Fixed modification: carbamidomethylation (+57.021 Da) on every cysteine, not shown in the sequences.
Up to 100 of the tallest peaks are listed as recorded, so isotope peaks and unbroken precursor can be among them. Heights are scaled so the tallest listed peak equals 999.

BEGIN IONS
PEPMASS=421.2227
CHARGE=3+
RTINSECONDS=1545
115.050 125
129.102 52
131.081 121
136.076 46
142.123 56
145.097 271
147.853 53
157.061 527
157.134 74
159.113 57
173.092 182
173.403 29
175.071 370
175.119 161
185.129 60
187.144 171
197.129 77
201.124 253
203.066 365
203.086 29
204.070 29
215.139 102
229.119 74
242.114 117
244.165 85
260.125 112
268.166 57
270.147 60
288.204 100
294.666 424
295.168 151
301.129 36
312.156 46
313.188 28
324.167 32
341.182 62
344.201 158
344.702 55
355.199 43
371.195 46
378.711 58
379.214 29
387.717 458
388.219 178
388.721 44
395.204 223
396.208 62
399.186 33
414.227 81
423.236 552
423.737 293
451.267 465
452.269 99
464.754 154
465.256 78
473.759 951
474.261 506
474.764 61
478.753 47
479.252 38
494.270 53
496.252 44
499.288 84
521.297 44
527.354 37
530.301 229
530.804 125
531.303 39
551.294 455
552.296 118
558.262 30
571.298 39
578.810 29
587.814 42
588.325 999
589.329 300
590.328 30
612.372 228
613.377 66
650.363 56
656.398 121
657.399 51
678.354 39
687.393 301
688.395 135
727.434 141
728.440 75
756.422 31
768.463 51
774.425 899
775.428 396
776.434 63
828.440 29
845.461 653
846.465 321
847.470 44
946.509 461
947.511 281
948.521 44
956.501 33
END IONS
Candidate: SDITASVHYLR
Confidence: 99%
Modifications: none
Calculated monoisotopic mass: 1260.6463 Da
Precursor error: +0.0 ppm
Share of listed intensity explained: 78%
Bonds covered: 10 of 10
Species: Ferrimicrobium acidiphilum
Residues the ladder does not order: none
Interpreted peaks: 136.076 = Y immonium, 145.097 = int. TA-CO, 173.092 = int. TA, 175.071 = a_2, 175.119 = y_1, 187.144 = int. IT-CO, 197.129 = int. IT-H2O, 201.124 = int. DI-CO, 203.066 = b_2, 204.070 = b_2 M+1, 215.139 = int. IT, 229.119 = int. DI, 242.114 = int. TAS-H2O, 260.125 = int. TAS, 288.204 = y_2, 294.666 = y_4^2, 295.168 = y_4^2 M+1, 301.129 = int. HY, 324.167 = int. SVH, 344.201 = y_5^2, 344.702 = y_5^2 M+1, 378.711 = y_6-H2O^2, 379.214 = y_6-H2O^2 M+1, 387.717 = y_6^2, 388.219 = y_6^2 M+1, 388.721 = y_6^2 M+2, 399.186 = b_4-H2O, 414.227 = y_7-H2O^2, 423.236 = y_7^2, 423.737 = y_7^2 M+1, 451.267 = y_3, 452.269 = y_3 M+1, 464.754 = y_8-H2O^2, 465.256 = y_8-H2O^2 M+1, 473.759 = y_8^2, 474.261 = y_8^2 M+1, 474.764 = y_8^2 M+2, 521.297 = y_9-H2O^2, 530.301 = y_9^2, 530.804 = y_9^2 M+1, 531.303 = y_9^2 M+2, 571.298 = y_4-NH3, 578.810 = y_10-H2O^2, 587.814 = y_10^2, 588.325 = y_4, 589.329 = y_4 M+1, 590.328 = y_4 M+2, 687.393 = y_5, 688.395 = y_5 M+1, 756.422 = y_6-H2O, 774.425 = y_6, 775.428 = y_6 M+1, 776.434 = y_6 M+2, 828.440 = y_7-NH3, 845.461 = y_7, 846.465 = y_7 M+1, 847.470 = y_7 M+2, 946.509 = y_8, 947.511 = y_8 M+1, 948.521 = y_8 M+2
Likely also present: KQLEIVGVGYR (3+), giving 395.204 = y_3, 494.270 = y_4, 499.288 = b_4, 551.294 = y_5, 612.372 = b_5, 650.363 = y_6, 768.463 = b_7

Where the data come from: Biological source: Ferrimicrobium acidiphilum DSM 19497. Conditions of this sample: run type: fraction series; strain: DSM 19497; material: cells; fraction: basic reverse phase fraction 09. Proteins were digested with trypsin. Instrument = Orbitrap Fusion; fragmentation = HCD.